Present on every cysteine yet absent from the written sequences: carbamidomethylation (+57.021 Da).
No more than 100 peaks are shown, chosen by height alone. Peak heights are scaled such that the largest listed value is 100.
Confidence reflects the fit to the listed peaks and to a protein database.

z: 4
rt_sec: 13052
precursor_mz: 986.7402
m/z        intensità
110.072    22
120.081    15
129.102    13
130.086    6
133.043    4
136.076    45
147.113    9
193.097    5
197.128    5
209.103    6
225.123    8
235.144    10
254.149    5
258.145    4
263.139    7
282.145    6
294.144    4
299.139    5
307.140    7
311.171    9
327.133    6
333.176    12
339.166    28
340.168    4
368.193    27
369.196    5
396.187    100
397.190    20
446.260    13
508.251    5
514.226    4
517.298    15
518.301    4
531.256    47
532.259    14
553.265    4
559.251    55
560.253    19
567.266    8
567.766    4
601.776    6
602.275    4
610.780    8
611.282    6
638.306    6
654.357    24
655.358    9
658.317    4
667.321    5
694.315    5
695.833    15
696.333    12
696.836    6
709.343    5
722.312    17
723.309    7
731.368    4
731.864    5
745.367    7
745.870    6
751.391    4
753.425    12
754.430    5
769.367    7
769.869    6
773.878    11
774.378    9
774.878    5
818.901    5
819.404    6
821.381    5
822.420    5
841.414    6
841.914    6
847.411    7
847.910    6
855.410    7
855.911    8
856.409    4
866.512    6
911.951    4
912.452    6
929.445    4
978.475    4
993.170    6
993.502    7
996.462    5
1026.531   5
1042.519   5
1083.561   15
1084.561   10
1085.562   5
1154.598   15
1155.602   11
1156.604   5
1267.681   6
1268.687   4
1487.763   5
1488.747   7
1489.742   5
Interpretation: [-17.0265]-QLGGGYYVFPGASHNRFEHSLGVGYLAGCLVHALGEK (0.99)
Formula: C180H263N49O50S | Monoisotopic mass: 3942.9264 Da | Precursor mass error: +1.3 ppm | Matched intensity: 71% | Bond coverage: 20 of 36 | Protein: Deoxynucleoside triphosphate triphosphohydrolase SAMHD1 (SAMHD1, Q9Y3Z3) | Organism: Homo sapiens | Precursor neutral mass: 3942.932 Da | Residues the ladder does not order: Q1-L2, P10-V23, G24-Y25, G35-E36
Fragment assignments:
396.187,b5
559.251,b6
531.256,a6
136.076,Y immonium
339.166,b4
368.193,a5
654.357,y6
110.072,H immonium
397.190,b5 isotope
560.253,b6 isotope
722.312,b7
517.298,y5
1154.598,y11
1083.561,y10
120.081,F immonium
532.259,a6 isotope
446.260,y4
129.102,y1-H2O
753.425,y7
333.176,y3
1155.602,y11 isotope
235.144,int YV-CO
1084.561,y10 isotope
311.171,a4
147.113,y1
655.358,y6 isotope
225.123,b2
723.309,b7 isotope
263.139,int YV
1488.747,y28++
130.086,y1-NH3
1267.681,y12
209.103,int HA
327.133,int YY
282.145,b3
866.512,y8
254.149,a3
1487.763,y14
694.315,a7
1026.531,y9
821.381,b8
369.196,a5 isotope
299.139,int YY-CO
1085.562,y10 2nd isotope
197.128,a2
754.430,y7 isotope
1156.604,y11 2nd isotope
340.168,b4 isotope
518.301,y5 isotope
258.145,y2-H2O
133.043,C(cam) immonium
1268.687,y12 isotope

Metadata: The biological source of the sample is Homo sapiens. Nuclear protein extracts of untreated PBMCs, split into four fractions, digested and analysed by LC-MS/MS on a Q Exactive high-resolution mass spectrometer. Sample conditions: material: peripheral blood mononuclear cells; treatment: untreated control; extract: nuclear proteins; method: Q Exactive LC-MS/MS. Proteins were subjected to digestion with trypsin. Fragmentation | HCD.